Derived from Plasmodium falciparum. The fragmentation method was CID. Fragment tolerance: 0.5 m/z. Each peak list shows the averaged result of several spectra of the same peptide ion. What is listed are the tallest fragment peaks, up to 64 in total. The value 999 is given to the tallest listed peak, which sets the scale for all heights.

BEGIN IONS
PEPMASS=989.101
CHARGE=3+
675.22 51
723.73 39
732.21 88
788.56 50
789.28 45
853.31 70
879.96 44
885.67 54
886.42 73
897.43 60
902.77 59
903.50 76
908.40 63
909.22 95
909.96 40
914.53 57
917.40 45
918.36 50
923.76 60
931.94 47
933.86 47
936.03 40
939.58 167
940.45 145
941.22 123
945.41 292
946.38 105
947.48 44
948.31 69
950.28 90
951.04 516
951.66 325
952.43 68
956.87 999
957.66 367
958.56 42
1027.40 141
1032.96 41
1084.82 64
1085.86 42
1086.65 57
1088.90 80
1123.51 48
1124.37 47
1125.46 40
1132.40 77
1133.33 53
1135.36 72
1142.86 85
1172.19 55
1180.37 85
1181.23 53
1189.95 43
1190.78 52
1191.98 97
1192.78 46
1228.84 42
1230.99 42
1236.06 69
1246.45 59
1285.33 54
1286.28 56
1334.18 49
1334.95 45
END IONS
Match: SGSYNNS(+79.97)NNNEEINTQNIHHIIMNK (0.50); S(+79.97)GSYNNSNNNEEINTQNIHHIIMNK (0.25); SGS(+79.97)YNNSNNNEEINTQNIHHIIMNK (0.10)
Localization is not certain.
Peak identities, taking the likeliest candidate:
y12²⁺	732.21
p-H3PO4³⁺	956.87
y18²⁺	1088.90
b10	1132.40
b10 13C	1133.33
y20-H3PO4²⁺	1180.37